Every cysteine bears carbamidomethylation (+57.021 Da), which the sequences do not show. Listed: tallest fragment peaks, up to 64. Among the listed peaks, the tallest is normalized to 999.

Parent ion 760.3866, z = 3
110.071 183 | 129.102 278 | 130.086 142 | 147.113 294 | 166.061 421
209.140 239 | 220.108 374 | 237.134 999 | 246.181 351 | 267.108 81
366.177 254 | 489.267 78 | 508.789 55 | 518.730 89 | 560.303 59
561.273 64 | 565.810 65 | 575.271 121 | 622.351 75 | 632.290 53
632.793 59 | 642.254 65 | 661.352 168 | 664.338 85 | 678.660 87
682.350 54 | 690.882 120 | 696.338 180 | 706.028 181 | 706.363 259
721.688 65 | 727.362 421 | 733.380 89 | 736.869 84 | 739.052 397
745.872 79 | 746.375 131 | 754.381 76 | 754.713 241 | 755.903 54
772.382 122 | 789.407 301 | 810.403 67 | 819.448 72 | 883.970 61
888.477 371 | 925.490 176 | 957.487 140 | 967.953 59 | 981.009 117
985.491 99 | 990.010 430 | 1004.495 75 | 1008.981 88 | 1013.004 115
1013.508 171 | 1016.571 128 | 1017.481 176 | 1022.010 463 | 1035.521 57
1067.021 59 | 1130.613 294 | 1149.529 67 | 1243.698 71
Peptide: VHEM(+15.99)EKEHLNKVQTANEVK, probability 99%
Modified residues: oxidation on M4 | Chemical formula: C96H159N29O33S | Error: +0.2 ppm | Matched intensity: 80% | Stretches of unproven order: K6-E7, N16-E17
Fragment matches:
110.071 183 "immonium H" | 129.102 278 "y1-H2O" | 130.086 142 "y1-NH3" | 147.113 294 "y1" | 166.061 421 "?"
209.140 239 "a2" | 220.108 374 "?" | 237.134 999 "b2" | 246.181 351 "y2" | 267.108 81 "internal HE"
366.177 254 "b3" | 489.267 78 "y4" | 508.789 55 "y9^2+" | 518.730 89 "b8^2+" | 560.303 59 "y5"
561.273 64 "?" | 565.810 65 "y10^2+" | 575.271 121 "b9^2+" | 622.351 75 "y11^2+" | 632.290 53 "b10^2+"
632.793 59 "b10^2+ isotope" | 642.254 65 "b5" | 661.352 168 "y6" | 664.338 85 "?" | 678.660 87 "?"
682.350 54 "?" | 690.882 120 "y12^2+" | 696.338 180 "b11^2+" | 706.028 181 "?" | 706.363 259 "?"
721.688 65 "?" | 727.362 421 "y18^3+" | 733.380 89 "?" | 736.869 84 "b12-H2O^2+" | 739.052 397 "precursor-CH4SO^3+"
745.872 79 "b12^2+" | 746.375 131 "b12^2+ isotope" | 754.381 76 "precursor-H2O^3+" | 754.713 241 "precursor-NH3^3+" | 755.903 54 "?"
772.382 122 "y7-NH3" | 789.407 301 "y7" | 810.403 67 "?" | 819.448 72 "y14^2+" | 883.970 61 "y15^2+"
888.477 371 "y8" | 925.490 176 "y16-CH4SO^2+" | 957.487 140 "y16^2+" | 967.953 59 "?" | 981.009 117 "?"
985.491 99 "?" | 990.010 430 "y17-CH4SO^2+" | 1004.495 75 "?" | 1008.981 88 "b17-NH3^2+" | 1013.004 115 "y17-H2O^2+"
1013.508 171 "y17-H2O^2+ isotope" | 1016.571 128 "y9" | 1017.481 176 "b17^2+" | 1022.010 463 "y17^2+" | 1035.521 57 "?"
1067.021 59 "b18^2+" | 1130.613 294 "y10" | 1149.529 67 "b9" | 1243.698 71 "y11"

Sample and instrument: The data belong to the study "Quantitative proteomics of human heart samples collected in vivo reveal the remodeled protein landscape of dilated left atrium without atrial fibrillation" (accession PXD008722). Biological source: Homo sapiens. Recorded for this sample: material: right atrium biopsy; clinical group: mitral valve regurgitation; fraction: 12. Enzyme: trypsin. Peptides were fragmented with HCD and the spectra were recorded on Q Exactive.